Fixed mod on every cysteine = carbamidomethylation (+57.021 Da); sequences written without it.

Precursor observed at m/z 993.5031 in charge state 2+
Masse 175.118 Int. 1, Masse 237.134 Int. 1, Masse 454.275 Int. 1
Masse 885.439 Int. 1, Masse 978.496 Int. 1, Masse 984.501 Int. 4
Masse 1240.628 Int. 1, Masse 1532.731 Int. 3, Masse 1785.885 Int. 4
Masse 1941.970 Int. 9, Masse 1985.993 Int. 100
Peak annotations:
175.118 → y1 +R
1532.731 → y15
1785.885 → y17 +PR
454.275 → b4
1240.628 → b12
978.496 → b9-NH3
984.501 → precursor-H2O^2
1985.993 → precursor
Ranking:
1. VTPRPQQTSASSPSSVNSR, 0.60

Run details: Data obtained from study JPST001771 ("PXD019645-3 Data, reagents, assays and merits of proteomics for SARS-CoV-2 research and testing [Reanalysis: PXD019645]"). Conditions of this sample: material: cells. Protein digestion was performed with trypsin. Analysis was carried out on Orbitrap Fusion Lumos.